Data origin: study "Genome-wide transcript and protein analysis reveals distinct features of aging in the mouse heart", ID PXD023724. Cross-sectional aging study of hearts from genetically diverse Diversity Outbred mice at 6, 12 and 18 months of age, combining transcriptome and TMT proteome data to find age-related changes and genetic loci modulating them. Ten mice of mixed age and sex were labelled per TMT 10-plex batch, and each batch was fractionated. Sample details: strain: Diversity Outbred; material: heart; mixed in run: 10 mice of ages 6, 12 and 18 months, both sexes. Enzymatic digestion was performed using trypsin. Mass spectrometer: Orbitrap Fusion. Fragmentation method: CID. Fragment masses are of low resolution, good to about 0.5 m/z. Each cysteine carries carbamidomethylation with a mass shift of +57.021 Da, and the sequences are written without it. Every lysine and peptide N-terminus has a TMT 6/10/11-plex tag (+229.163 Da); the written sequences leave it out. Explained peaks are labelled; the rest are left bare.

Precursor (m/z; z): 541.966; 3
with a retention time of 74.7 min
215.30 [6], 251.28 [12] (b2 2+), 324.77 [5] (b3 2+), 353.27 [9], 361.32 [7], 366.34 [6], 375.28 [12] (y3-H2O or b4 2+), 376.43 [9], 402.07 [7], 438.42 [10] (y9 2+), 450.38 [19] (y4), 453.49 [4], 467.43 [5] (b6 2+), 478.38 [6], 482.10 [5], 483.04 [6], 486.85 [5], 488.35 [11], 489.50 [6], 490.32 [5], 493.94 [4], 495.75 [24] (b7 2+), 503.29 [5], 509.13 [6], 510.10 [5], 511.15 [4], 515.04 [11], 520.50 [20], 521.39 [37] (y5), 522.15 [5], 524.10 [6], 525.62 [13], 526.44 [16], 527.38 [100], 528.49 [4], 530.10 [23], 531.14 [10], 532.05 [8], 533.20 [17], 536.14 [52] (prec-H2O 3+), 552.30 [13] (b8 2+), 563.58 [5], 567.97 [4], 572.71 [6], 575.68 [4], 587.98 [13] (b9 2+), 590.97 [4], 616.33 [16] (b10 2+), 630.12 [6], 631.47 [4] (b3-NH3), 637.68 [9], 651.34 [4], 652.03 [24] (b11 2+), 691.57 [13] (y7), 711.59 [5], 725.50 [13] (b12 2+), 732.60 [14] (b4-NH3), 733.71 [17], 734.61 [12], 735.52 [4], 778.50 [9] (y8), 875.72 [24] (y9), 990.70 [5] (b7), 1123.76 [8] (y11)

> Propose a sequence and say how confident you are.
RDFTPSGIAGAFR (very strong, 99%)